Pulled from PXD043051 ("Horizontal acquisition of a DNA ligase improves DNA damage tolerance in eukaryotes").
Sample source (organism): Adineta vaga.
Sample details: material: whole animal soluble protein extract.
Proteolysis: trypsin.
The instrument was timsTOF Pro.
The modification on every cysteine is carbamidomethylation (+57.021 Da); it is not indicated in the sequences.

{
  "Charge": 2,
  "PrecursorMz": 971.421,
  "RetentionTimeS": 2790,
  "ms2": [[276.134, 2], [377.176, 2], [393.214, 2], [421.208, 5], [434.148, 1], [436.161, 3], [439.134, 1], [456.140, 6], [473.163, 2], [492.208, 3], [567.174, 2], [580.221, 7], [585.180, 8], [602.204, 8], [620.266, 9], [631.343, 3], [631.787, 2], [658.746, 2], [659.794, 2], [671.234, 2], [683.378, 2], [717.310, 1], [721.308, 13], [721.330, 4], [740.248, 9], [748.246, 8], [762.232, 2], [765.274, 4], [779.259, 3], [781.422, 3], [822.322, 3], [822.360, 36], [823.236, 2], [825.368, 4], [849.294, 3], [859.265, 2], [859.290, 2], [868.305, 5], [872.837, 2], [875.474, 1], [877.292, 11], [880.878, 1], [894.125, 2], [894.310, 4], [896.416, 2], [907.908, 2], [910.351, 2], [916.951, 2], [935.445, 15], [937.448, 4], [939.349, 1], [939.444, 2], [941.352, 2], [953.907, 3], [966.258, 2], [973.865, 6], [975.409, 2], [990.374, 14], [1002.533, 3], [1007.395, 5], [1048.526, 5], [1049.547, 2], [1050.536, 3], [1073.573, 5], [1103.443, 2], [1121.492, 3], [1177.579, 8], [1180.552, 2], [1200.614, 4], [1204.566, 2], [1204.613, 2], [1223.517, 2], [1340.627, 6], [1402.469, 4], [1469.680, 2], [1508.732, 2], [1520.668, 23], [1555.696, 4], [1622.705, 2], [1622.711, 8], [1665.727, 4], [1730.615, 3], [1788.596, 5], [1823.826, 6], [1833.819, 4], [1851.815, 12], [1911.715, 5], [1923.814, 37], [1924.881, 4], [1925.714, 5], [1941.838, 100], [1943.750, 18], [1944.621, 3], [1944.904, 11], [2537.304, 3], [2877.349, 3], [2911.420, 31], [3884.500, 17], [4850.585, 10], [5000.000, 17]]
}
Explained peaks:
y(3) +SDR	377.176
y(4) +D	492.208
y(5) +Q	620.266
y(6) +T	721.308
y(7) +T	822.360
y(8) +I	935.445
y(9) +L	1048.526
y(10) +E	1177.579
y(11) +Y	1340.627
y(12) +E	1469.680
b(4)	473.163
b(5) +E	602.204
b(6) +Y	765.274
b(7) +E	894.310
b(8) +L	1007.395
b(4)-NH3	456.140
b(5)-NH3	585.180
b(6)-NH3	748.246
b(7)-NH3	877.292
b(8)-NH3	990.374
b(9)-NH3	1103.443
precursor	1941.838
Putative peptide: QNDDEYELITTQDSDR, near certain
Mods: none
Matched intensity: 42%
Bonds covered: 10 of 15
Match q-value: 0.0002
Measured neutral mass: 1940.827 Da
Residues the ladder does not order: Q1-D4, S14-R16